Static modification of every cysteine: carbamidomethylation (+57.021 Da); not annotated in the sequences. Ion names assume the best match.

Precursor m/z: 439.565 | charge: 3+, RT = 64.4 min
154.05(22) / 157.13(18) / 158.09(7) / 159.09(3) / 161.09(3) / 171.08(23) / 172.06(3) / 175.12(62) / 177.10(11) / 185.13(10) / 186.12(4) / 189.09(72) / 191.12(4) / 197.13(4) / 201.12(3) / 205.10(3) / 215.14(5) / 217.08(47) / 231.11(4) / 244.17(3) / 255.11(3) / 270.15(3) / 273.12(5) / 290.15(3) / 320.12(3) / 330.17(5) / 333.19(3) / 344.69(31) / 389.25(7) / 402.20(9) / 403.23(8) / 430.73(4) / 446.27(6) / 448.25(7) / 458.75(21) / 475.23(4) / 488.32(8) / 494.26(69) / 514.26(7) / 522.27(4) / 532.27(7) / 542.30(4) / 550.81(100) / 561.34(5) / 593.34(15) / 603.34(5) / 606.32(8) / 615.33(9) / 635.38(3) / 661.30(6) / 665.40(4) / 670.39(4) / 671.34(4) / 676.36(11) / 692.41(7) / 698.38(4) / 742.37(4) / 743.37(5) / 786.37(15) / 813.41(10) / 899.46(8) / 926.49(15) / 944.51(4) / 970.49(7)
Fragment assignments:
157.13 int LA-CO
158.09 y1-NH3+
175.12 y1+
185.13 int LA
189.09 a2+
217.08 b2+
273.12 y2-NH3+
290.15 y2+
330.17 b3+
344.69 y5++
402.20 y6++
403.23 y3+
458.75 y7++
494.26 y8++
514.26 y4-H2O+
532.27 y4+
550.81 y9++
606.32 y10-H2O++
615.33 y10++
671.34 y5-NH3+
786.37 y6-NH3+
899.46 y7-NH3+
970.49 y8-NH3+
Call: SELAIDREIDR
Confidence: almost certain
Mods: none
Elemental formula: C54H93N17O21
Explained intensity: 68%
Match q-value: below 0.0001
From protein: Glutamate/glutamine/aspartate/asparagine ABC transporter, ATP-binding protein (SPO0522, Q5LW21)
Location: 2-12
Species: Ruegeria pomeroyi
Measured neutral mass: 1315.673 Da
Order not fixed by the main ion series: none

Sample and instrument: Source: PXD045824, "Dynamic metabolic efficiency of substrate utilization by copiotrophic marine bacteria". The study's record names Alteromonas macleodii and Ruegeria pomeroyi DSS-3. Recorded for this sample: strain: DSS-3; material: cells; medium: acetate. Proteins were cut into peptides with trypsin. Acquisition was done on Orbitrap Fusion.